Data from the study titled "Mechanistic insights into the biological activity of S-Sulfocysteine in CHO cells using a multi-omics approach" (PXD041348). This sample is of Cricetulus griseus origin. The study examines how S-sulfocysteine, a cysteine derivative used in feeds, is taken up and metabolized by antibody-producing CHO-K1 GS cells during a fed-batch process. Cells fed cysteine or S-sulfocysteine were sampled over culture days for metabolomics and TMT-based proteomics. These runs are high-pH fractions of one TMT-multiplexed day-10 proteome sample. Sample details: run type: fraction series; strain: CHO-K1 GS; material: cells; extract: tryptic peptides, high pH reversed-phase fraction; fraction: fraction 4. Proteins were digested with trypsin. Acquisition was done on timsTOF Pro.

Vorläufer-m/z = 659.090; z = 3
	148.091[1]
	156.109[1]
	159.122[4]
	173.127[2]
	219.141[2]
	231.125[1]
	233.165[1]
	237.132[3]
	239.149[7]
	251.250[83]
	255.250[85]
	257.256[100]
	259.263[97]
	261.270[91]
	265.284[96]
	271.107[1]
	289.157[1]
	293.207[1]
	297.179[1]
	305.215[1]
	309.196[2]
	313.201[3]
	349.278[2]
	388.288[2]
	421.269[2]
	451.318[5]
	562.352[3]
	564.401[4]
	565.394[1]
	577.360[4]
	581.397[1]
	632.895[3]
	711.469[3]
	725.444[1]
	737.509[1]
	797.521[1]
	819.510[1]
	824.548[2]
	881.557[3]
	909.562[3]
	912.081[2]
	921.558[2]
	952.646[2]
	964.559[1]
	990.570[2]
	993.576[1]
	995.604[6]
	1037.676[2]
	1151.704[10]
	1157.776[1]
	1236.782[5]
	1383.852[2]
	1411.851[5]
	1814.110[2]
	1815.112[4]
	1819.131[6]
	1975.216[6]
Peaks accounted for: {"451.318": "y1 +K[+304.2071]", "564.401": "y2 +I", "711.469": "y3 +F", "995.604": "y6 +GNI", "737.509": "b1 +[+304.2071]-K[+304.2071]", "824.548": "b2 +S", "881.557": "b3 +G", "1037.676": "b5 +VG", "1151.704": "b6 +N", "632.895": "b7++ +I", "1411.851": "b8 +F", "921.558": "y5-NH3", "1383.852": "a8", "305.215": "tag ion"}
Putative IDs:
- [+304.2071]-K[+304.2071]SGVGNIFIK[+304.2071], probability 90%
Mods: a TMTpro tag on the N-terminus, a TMTpro tag on K1 and a TMTpro tag on K10 | Calculated monoisotopic mass: 1974.2448 Da | Share of listed intensity explained: 7% | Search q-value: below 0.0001 | Precursor neutral mass: 1974.248 Da | Residues the ladder does not order: none